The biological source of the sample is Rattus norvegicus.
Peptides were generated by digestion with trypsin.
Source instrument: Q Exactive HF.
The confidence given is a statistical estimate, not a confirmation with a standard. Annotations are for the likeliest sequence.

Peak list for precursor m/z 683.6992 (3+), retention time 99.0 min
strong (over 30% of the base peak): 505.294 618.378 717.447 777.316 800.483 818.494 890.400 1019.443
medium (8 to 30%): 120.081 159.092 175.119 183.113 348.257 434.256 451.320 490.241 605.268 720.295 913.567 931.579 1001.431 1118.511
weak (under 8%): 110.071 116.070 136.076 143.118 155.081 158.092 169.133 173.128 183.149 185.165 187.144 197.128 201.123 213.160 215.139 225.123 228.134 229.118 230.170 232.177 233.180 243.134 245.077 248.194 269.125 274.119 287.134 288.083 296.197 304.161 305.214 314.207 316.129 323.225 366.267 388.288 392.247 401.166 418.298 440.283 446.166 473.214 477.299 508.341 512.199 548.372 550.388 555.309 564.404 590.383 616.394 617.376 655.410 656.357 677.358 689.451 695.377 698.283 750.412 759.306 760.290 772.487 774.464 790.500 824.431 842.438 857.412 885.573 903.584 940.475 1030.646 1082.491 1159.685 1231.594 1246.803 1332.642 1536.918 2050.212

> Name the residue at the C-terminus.
Arginine, R.

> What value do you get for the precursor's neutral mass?
Take the m/z, subtract 1.00728, multiply what remains by 3, and you get 2048.076 Da.

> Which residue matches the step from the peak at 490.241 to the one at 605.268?
It works out to 115.027, which fits aspartate (D) (residue mass 115.027).

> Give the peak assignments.
175.119 y1 | 304.161 y2 | 490.241 y3 | 605.268 y4 | 720.295 y5 | 777.316 y6 | 890.400 y7 | 1019.443 y8 | 1118.511 y9 | 1231.594 y10 | 1332.642 y11 | 434.256 b1 | 505.294 b2 | 618.378 b3 | 717.447 b4 | 818.494 b5 | 931.579 b6 | 1030.646 b7 | 1159.685 b8 | 158.092 y1-17 | 287.134 y2-17 | 473.214 y3-17 | 759.306 y6-18 | 760.290 y6-17 | 1001.431 y8-18 | 800.483 b5-18 | 913.567 b6-18 | 477.299 a2 | 590.383 a3 | 689.451 a4 | 790.500 a5 | 903.584 a6 | 173.128 VT-28 internal | 183.113 VT-18 internal | 185.165 IV-28 internal | 187.144 TL-28 internal | 197.128 TL-18 internal | 201.123 VT internal | 213.160 IV internal | 215.139 TL internal | 225.123 EL-18 internal | 229.118 VE internal | 243.134 EL internal | 288.083 GDD internal | 296.197 IVT-18 internal | 314.207 IVT internal | 316.129 WE internal | 401.166 LGDD internal | 159.092 imm. W | 305.214 intact tag

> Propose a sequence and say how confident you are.
#1 [TMTpro]-EAIVTLVELGDDWER 99%

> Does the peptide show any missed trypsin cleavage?
Count: 0.

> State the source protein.
Spectrin alpha chain, erythrocytic 1 (Spta1, D4A678), residues 176 to 190.

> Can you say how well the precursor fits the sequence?
Expected m/z 683.6990; deviation +0.3 ppm.

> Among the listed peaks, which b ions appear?
b1, b2, b3, b4, b5, b6, b7 and b8.